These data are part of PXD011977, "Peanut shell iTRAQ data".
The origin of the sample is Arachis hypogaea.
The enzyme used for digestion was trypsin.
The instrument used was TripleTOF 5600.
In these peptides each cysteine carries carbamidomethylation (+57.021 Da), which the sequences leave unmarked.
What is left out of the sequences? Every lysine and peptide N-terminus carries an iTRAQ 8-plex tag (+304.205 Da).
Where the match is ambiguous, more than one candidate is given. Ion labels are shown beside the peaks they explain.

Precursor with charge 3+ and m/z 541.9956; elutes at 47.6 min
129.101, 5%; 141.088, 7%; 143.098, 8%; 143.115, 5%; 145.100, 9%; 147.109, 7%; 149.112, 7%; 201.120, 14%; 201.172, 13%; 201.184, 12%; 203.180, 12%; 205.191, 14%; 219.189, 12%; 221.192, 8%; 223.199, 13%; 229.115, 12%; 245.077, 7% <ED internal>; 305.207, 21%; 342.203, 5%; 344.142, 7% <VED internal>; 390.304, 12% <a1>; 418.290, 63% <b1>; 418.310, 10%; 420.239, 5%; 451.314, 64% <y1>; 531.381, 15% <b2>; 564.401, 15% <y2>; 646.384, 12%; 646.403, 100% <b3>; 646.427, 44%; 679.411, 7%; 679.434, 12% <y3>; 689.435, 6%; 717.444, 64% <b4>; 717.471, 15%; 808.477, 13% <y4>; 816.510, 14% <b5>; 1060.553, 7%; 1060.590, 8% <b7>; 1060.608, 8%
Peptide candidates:
* LLDAVEDLK - 99%
Chemical formula: C59[13C]14H126N16[15N]2O22
Calculated mass: 1622.9704 Da
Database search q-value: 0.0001
Protein match: UspA domain-containing protein (Ahy_A02g006994, A0A445AJS0)
Residues: 111-119
Observed mass: 1622.965 Da